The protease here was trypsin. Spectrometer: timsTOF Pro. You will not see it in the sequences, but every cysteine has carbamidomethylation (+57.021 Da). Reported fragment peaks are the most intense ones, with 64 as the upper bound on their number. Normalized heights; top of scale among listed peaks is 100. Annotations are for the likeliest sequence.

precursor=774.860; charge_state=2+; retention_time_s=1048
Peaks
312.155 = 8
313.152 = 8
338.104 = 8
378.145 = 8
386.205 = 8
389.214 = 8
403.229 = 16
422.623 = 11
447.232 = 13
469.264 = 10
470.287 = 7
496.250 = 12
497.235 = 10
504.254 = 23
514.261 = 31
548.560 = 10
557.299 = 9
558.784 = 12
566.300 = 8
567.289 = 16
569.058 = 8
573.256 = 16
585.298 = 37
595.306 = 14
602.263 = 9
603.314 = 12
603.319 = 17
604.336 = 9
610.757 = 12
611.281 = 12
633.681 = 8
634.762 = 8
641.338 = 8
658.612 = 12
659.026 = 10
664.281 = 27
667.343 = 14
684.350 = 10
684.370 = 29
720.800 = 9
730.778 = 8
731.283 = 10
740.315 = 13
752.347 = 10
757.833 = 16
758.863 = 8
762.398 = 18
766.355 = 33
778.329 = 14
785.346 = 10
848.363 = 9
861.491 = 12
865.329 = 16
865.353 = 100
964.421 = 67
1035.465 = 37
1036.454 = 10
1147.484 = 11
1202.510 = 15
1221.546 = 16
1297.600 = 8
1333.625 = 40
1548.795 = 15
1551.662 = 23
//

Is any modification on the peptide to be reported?
No reportable modification.

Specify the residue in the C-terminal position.
That is arginine (R).

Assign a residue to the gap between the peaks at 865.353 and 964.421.
Subtraction gives 99.068, which matches the residue mass of valine (V) (99.068).

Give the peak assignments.
- 447.232: y4
- 504.254: y5
- 664.281: y6
- 778.329: y7
- 865.353: y8
- 964.421: y9
- 1035.465: y10
- 1333.625: y13
- 386.205: b4
- 514.261: b5
- 585.298: b6
- 684.370: b7
- 573.256: y11-H2O(2+)
- 1202.510: y12-H2O
- 602.263: y12-NH3(2+)
- 312.155: b3-NH3
- 496.250: b5-H2O
- 497.235: b5-NH3
- 567.289: b6-H2O
- 667.343: b7-NH3
- 766.355: prec-NH3(2+)

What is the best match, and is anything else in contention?
TNLGQAVSNCGNGTR
Probability correct: 0.99

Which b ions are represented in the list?
b4, b5, b6 and b7.

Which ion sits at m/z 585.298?
m/z: 585.298 | Ion: b6 | Description: the first 6 residues (TNLGQA), charge 1+

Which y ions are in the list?
y4, y5, y6, y7, y8, y9, y10 and y13.